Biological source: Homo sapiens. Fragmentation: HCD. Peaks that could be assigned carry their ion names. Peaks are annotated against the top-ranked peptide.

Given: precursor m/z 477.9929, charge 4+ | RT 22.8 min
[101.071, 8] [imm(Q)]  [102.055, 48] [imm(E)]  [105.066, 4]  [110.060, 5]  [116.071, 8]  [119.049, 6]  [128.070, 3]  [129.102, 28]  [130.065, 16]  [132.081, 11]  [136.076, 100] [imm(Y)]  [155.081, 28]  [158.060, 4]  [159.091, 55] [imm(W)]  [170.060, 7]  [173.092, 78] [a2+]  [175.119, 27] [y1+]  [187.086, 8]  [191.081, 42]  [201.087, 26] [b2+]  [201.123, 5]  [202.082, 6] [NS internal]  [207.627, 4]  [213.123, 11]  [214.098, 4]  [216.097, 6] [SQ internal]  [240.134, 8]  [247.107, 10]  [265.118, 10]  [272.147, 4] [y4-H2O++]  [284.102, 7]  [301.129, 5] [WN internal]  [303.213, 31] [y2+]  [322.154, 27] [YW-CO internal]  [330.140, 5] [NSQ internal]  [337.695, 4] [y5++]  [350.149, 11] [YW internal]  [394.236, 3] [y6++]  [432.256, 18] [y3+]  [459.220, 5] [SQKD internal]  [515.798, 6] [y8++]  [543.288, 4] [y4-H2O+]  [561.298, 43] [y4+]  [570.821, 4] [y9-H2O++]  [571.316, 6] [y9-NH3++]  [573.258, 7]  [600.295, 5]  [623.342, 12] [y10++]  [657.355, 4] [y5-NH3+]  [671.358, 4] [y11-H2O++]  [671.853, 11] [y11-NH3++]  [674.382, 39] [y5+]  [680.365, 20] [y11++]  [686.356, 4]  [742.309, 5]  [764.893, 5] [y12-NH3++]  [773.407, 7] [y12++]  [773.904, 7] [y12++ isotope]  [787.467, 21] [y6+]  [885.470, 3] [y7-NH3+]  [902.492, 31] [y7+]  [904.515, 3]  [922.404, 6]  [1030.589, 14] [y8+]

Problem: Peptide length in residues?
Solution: It contains 15 residues.

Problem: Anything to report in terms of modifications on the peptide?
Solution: The answer is yes: deamidation on Q13.

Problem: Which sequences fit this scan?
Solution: AEYWNSQKDLLEQ[Deamidated]KR, confident

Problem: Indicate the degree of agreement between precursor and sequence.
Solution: The error is +2.5 ppm, given a calculated m/z of 477.9917.

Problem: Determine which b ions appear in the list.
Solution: b2.

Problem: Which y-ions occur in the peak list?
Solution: y1, y2, y3, y4, y5, y6, y7, y8, y10, y11 and y12.

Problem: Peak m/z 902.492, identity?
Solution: The peak at m/z 902.492 comes from y7+, that is, the last 7 residues (DLLEQKR), charge 1+.